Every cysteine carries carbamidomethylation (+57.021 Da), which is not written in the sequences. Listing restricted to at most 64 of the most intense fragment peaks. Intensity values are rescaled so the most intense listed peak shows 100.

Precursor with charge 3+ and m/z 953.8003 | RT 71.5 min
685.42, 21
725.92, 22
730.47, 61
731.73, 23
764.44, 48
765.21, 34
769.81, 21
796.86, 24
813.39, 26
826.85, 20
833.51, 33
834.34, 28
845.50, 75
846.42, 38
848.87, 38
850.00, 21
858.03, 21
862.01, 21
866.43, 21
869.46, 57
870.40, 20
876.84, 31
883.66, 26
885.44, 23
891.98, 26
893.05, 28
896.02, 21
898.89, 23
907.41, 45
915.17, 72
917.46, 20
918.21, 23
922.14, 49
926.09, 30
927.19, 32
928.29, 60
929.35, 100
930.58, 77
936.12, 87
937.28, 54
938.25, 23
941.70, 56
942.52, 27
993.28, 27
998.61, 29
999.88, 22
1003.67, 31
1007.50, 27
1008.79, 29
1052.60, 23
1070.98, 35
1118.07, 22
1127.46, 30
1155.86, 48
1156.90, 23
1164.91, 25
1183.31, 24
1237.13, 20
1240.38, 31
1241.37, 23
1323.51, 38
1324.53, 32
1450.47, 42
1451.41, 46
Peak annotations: 848.87 y15^2, 858.03 b16-18^2, 928.29 y16^2, 929.35 y8, 1070.98 y19^2, 1127.46 y10 or y20^2, 1155.86 y21^2, 1164.91 b21^2, 1237.13 y22^2, 1323.51 y24^2
Call: TLATYGINAVCTHLGCVVPWNAAENK [90%]
Formula: C125H195N35O38S2; Precursor error: -1.9 ppm; Cleavages seen: 8 of 25; Precursor neutral mass: 2858.379 Da; Stretches of unproven order: T1-L2, A3-T4, G6-I7, N8-V10, T12-V18, P19-N21, A22-K26

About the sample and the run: Digestion enzyme: trypsin. Peptides were fragmented with CID. Fragment masses are of low resolution, good to about 0.5 m/z.